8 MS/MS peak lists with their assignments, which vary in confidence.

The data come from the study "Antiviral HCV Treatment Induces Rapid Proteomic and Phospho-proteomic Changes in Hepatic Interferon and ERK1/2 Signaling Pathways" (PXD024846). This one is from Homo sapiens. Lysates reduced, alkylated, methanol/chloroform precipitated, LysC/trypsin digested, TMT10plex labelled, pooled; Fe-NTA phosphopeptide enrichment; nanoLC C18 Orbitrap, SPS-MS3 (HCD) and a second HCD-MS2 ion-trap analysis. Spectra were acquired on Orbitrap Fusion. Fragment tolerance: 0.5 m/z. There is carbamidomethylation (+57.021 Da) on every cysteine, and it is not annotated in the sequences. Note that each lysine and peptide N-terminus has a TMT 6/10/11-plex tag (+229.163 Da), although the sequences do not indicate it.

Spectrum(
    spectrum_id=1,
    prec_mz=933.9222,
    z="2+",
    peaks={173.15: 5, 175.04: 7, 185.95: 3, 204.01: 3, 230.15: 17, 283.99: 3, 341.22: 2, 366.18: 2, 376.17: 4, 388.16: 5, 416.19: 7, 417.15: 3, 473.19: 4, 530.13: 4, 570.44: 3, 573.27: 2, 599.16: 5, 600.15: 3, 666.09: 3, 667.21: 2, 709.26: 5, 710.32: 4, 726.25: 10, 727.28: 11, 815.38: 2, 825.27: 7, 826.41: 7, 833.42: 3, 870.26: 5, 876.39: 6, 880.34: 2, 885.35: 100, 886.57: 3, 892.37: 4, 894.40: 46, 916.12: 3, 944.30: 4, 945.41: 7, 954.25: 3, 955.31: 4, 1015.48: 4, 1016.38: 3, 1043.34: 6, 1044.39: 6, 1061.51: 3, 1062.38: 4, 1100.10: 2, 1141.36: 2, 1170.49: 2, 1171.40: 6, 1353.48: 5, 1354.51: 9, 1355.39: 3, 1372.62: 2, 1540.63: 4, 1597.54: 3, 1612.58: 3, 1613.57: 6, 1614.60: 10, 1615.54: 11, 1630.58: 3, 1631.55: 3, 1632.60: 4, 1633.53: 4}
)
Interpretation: WGGS(ph)SEEVPGGPWGR
Match confidence: 90%
Alternative assignments: WGGSS(ph)EEVPGGPWGR - 5%
The site of the modification is ambiguous.
Peak identities (first sequence):
precursor-H3PO4²⁺ 885.35
y7 726.25
y1 175.04
y8 825.27
b1 416.19
b8-H3PO4 1043.34
y7-NH3 709.26
b4-H3PO4 599.16
a1 388.16
y14-H3PO4 1353.48
b7-H3PO4 944.30
b2 473.19
b3 530.13
y11 1170.49
b6-H3PO4 815.38
b8 1141.36

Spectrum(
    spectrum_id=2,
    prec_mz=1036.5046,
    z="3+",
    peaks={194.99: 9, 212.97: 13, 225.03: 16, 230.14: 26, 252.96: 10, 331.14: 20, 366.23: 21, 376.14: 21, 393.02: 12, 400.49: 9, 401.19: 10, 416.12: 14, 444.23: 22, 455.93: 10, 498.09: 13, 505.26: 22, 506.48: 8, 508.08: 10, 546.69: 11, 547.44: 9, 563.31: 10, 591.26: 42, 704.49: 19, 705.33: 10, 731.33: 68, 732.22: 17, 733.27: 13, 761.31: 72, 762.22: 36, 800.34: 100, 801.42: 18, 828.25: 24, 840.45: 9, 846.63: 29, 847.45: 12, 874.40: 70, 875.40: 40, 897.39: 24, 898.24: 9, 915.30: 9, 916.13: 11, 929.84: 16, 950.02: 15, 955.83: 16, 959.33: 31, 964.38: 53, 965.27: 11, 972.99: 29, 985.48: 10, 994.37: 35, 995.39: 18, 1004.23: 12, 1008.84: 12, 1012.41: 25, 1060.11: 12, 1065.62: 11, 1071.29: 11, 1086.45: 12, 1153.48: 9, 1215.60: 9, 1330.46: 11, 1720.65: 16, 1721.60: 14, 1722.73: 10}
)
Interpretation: TLFLGIPDENFEDHSAPPS(ph)PEEK
Match confidence: 99%
Peak identities:
y5-H3PO4 800.34
b5 761.31
b6 874.40
y4 731.33
b15-H2O²⁺ or b15-NH3²⁺ 964.38
b3 591.26
b6+i 875.40
b5+i 762.22
y7-H3PO4 994.37
b15²⁺ 972.99
y6-H3PO4 897.39
y2 505.26
b2 444.23
y1 376.14
y4²⁺ 366.23
b1 331.14
b4 704.49
y5-H3PO4+i 801.42
y6 995.39
y4+i 732.22
b14²⁺ 929.84
b13 1720.65
b13+i 1721.60
y16-H2O²⁺ 1060.11
b8 1086.45
b16²⁺ 1008.84
y7²⁺ 546.69
a3 563.31
b4+i 705.33
y19-H3PO4²⁺ 1153.48
b9 1215.60

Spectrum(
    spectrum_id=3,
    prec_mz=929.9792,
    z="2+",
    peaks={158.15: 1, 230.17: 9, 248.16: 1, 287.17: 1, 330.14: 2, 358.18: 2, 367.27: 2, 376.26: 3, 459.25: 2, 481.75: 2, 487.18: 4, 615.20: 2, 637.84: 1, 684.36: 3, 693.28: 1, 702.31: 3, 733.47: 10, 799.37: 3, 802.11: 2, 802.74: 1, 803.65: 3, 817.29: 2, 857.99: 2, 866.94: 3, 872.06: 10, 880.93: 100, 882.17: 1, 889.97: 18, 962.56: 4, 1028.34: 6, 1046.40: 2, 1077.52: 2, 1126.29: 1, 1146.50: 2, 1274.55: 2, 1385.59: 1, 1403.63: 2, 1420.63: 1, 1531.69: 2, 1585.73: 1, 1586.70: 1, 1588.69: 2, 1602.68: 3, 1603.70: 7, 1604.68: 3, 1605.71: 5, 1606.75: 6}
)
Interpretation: GAEQS(ph)DNDKK
Match confidence: 99%
Peak identities:
precursor-H3PO4²⁺ 880.93
y2 733.47
b8-H3PO4 1028.34
y4 962.56
b3 487.18
y8-H3PO4²⁺ 702.31
b6-H3PO4 799.37
b5-H3PO4 684.36
y1 376.26
y8-H3PO4 1403.63
a2 330.14
a3 459.25
b9-H3PO4 1385.59
b1 287.17

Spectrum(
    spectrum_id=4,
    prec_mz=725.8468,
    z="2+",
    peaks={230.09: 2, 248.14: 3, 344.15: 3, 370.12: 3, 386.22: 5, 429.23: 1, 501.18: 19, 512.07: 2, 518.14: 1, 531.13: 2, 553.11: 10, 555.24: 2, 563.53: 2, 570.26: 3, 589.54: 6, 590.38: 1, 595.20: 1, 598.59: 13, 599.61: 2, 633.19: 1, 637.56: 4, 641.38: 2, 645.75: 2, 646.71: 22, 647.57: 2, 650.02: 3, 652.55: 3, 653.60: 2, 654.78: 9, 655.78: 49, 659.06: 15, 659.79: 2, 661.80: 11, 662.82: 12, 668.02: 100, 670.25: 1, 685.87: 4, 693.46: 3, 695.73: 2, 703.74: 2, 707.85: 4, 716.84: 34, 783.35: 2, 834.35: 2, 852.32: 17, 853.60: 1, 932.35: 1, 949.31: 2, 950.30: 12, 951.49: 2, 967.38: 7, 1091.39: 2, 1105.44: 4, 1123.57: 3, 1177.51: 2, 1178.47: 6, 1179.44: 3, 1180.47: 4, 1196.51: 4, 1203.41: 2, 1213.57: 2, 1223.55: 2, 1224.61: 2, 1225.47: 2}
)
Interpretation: RDS(ph)LGTYSSR
Match confidence: 50%
Alternative assignments: RDSLGTYSS(ph)R - 35%; RDSLGTYS(ph)SR - 10%
The site of the modification is ambiguous.
Peak identities (first sequence):
b3 668.02
precursor-H2O²⁺ 716.84
b2 501.18
y8-H3PO4 852.32
y8 950.30
y9-H3PO4 967.38
b9-H3PO4 1178.47
b1 386.22
b9-H3PO4+i 1179.44
b3-H3PO4 570.26
b3-H2O 650.02
y7 783.35
b8-H3PO4 1091.39
y8+i 951.49

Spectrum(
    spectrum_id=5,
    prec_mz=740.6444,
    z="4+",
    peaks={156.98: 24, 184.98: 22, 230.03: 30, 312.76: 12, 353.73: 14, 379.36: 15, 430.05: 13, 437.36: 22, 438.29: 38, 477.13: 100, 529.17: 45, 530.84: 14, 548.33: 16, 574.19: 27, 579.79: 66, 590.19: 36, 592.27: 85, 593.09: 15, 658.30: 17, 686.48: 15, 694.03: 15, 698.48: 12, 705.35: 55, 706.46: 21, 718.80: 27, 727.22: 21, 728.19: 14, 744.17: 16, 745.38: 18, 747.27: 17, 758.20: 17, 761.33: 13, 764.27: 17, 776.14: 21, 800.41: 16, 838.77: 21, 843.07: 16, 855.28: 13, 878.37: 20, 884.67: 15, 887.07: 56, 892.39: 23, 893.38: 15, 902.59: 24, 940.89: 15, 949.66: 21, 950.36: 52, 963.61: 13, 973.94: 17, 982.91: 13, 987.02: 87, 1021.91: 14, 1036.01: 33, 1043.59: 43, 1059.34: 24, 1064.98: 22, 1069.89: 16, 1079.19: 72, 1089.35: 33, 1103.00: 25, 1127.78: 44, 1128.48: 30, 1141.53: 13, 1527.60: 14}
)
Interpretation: EAVESFAGS(ph)PLSYRPVAIALDTK
Match confidence: 95%
Peak identities:
y2 477.13
b17-H3PO4²⁺ 987.02
y3 592.27
b19-H3PO4²⁺ 1079.19
y14²⁺ 887.07
y4 705.35
b3 529.17
b19²⁺ 1127.78
b18-H3PO4²⁺ 1043.59
b9-H3PO4 1089.35
b17²⁺ 1036.01
y3-H2O 574.19
b14²⁺ 902.59
b6 892.39
b5-H2O 727.22
y4+i 706.46
b5 745.38
b4 658.30
b12-H3PO4²⁺ 694.03
b6+i 893.38
y3+i 593.09
b2 430.05

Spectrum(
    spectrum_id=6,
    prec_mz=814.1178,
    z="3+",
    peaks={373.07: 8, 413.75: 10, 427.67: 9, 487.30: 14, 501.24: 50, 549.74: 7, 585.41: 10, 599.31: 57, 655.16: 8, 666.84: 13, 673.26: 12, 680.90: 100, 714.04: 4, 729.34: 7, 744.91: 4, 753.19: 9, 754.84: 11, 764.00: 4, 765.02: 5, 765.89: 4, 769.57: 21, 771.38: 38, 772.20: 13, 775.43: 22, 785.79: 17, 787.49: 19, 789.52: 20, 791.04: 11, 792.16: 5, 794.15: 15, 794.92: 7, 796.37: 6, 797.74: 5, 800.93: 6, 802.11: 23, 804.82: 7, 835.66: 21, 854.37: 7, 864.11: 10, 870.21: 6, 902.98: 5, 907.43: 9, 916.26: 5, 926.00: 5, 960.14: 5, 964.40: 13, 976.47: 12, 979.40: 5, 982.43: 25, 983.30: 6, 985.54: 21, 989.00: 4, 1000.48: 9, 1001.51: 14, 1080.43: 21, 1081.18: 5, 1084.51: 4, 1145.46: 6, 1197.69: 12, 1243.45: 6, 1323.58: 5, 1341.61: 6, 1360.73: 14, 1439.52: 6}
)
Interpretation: GKPIFPVYPLVGSSS(ph)PTR
Match confidence: 85%
Alternative assignments: GKPIFPVYPLVGSS(ph)SPTR - 10%
The site of the modification is ambiguous.
Peak identities (first sequence):
b8²⁺ 680.90
b7²⁺ 599.31
b5²⁺ 501.24
y7 771.38
y10-H3PO4 982.43
b11²⁺ 835.66
y10 1080.43
b15-H3PO4²⁺ 985.54
b10²⁺ or y14-NH3²⁺ 785.79
y14²⁺ 794.15
b5 1001.51
b8 1360.73
y7+i 772.20
b7 1197.69
y7-H3PO4 673.26
b12²⁺ 864.11
b4²⁺ 427.67
y7-H2O 753.19
b13²⁺ 907.43
y3 373.07
b9²⁺ 729.34
b6²⁺ 549.74
b4 854.37
y13 1439.52
y11 1243.45
y13-H3PO4 1341.61
y11-H3PO4 1145.46
y8 870.21
y14-H3PO4²⁺ 744.91
b17-H3PO4²⁺ 1084.51

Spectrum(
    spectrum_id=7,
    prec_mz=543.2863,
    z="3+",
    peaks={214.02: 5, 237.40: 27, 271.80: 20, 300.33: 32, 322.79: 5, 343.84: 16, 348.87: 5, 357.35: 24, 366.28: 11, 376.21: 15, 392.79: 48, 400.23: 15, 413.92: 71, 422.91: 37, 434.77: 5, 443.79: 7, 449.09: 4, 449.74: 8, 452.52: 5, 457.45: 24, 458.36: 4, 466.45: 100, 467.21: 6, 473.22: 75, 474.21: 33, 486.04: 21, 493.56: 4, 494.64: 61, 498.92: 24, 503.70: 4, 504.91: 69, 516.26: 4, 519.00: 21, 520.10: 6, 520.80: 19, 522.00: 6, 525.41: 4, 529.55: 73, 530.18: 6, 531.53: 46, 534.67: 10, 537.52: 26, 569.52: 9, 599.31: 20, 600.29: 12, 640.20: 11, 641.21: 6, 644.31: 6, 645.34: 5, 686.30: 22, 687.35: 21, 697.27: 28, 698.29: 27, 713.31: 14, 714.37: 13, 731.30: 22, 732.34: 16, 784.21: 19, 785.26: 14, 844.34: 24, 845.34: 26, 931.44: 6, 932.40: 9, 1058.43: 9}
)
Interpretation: TGQAGSLSGS(ph)PK
Match confidence: 90%
Peak identities:
b8²⁺ 466.45
y2 473.22
b10-H3PO4²⁺ 529.55
b7-H2O²⁺ 413.92
b9²⁺ 494.64
y5²⁺ 392.79
b7²⁺ 422.91
y4-H3PO4²⁺ 300.33
y4 697.27
y2²⁺ 237.40
precursor-H2O³⁺ 537.52
b8-H2O²⁺ 457.45
b7 844.34
b6-H2O²⁺ 357.35
y5-H3PO4 686.30
b6 731.30
y3-H3PO4²⁺ 271.80
y4-H3PO4 599.31
y5 784.21
y5-H3PO4²⁺ 343.84
y6-H3PO4²⁺ 400.23
y1 376.21
b6-H2O 713.31
y3 640.20
b6²⁺ 366.28
y7-H3PO4²⁺ 443.79
b8 931.44
b5 644.31
y6²⁺ 449.09
b3 516.26

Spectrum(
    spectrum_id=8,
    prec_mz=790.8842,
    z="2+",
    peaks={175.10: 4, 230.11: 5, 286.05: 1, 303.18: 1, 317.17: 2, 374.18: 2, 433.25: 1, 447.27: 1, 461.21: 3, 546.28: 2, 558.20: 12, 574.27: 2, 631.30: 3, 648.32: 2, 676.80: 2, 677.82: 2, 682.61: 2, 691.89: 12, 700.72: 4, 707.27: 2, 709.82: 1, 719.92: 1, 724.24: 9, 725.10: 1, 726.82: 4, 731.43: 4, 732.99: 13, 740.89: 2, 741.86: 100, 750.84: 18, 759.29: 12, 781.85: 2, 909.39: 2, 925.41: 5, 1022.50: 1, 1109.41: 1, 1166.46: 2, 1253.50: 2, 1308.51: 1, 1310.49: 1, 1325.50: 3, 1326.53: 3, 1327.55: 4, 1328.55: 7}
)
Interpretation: SGSLGQPS(ph)PSAQR
Match confidence: 95%
Peak identities:
precursor-H3PO4²⁺ 741.86
b6 759.29
y5 558.20
y7-H3PO4 724.24
b8-H3PO4 925.41
y1 175.10
a6 731.43
b5 631.30
b4 574.27
precursor-H2O²⁺ 781.85
y9-H3PO4 909.39
y12-H3PO4 1166.46
b1 317.17
y6-H2O 707.27
y7-H3PO4+i 725.10
a3 433.25
y2 303.18